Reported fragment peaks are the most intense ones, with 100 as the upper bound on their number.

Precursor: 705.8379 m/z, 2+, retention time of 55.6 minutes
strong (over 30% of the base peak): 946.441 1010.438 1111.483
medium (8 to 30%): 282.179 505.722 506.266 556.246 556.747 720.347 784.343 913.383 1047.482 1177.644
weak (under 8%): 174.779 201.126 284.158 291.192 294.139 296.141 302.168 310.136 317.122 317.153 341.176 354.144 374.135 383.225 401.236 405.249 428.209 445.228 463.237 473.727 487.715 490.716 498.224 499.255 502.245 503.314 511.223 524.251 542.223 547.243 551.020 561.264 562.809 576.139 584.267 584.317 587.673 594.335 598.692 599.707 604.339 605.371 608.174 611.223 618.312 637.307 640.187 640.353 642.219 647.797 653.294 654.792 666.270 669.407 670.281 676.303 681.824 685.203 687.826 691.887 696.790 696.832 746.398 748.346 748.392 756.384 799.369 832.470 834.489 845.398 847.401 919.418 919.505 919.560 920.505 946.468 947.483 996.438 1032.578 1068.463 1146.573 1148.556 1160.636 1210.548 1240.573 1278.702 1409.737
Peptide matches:
1. VTVTPEM[+15.9949]MPSFR (prob. 85%)
2. VTVTPEMM[+15.9949]PSFR (prob. 15%)
Elemental formula: C61H99N15O19S2
Intensity explained: 61%
Bonds covered: 7 of 11
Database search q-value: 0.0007
From protein: Complement component c3b, tandem duplicate 2 (LOC116065646, A0A8C9XMR8)
Position in protein: 539-550
Observed mass: 1409.661 Da
Fragment matches (first sequence):
1010.44 → y8
946.44 → y8-CH4SO
1111.48 → y9
505.72 → y8(2+)
556.75 → y9(2+) iso1
1047.48 → y9-CH4SO
556.25 → y9(2+)
282.18 → b3-H2O
784.34 → y6
720.35 → y6-CH4SO
913.38 → y7
506.27 → y4
302.17 → internal-TVT
637.31 → y5
383.23 → b4-H2O
1210.55 → y10
401.24 → b4
696.83 → parent-H2O(2+)
547.24 → y9-H2O(2+)
284.16 → internal-TVT-H2O
374.14 → internal-PEM[+15.9949]

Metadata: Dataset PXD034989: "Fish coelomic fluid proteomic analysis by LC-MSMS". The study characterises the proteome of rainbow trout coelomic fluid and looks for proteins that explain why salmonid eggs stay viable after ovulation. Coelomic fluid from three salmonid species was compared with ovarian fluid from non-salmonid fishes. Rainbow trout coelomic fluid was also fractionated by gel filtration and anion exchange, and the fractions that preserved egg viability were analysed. Proteolysis: trypsin. The data come from timsTOF Pro.